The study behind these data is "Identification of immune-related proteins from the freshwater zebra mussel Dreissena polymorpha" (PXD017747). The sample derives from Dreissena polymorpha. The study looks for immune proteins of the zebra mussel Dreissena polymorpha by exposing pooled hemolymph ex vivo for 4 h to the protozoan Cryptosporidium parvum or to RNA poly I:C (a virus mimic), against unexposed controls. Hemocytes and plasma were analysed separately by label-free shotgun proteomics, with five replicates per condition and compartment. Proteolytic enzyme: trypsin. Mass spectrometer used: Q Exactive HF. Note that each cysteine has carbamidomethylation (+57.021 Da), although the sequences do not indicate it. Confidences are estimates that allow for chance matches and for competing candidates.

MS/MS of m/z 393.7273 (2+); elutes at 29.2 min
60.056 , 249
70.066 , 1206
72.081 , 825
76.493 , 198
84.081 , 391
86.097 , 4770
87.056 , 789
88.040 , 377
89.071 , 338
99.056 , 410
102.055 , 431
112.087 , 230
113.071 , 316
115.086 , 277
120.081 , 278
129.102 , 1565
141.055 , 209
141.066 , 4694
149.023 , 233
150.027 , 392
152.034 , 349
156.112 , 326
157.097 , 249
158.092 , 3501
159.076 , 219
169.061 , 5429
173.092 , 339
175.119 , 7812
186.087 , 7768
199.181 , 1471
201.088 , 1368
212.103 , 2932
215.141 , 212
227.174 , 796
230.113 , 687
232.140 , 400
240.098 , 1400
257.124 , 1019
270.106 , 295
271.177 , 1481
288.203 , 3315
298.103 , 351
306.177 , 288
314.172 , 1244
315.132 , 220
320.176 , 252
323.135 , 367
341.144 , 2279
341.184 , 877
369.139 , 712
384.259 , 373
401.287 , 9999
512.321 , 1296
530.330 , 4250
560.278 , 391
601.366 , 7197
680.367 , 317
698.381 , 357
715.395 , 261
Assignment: ANAEILR - 0.35; alternatively ANAELIR - 0.30; alternatively ANAELLR - 0.30
Assignments under the best match: 175.119 (y1 +R), 288.203 (y2 +L), 401.287 (y3 +I), 530.330 (y4 +E), 601.366 (y5 +A), 186.087 (b2 +AN), 257.124 (b3 +A), 271.177 (y2-NH3), 384.259 (y3-NH3), 512.321 (y4-H2O), 698.381 (y6-NH3), 169.061 (b2-NH3), 240.098 (b3-NH3), 369.139 (b4-NH3), 158.092 (a2), 173.092 (int(AE-CO)), 199.181 (int(IL-CO)), 201.088 (int(AE)), 227.174 (int(IL)), 314.172 (int(AEI)), 315.132 (int(NAE)), 86.097 (imm L/I), 87.056 (imm N), 102.055 (imm E), 112.087 (imm R-NH3)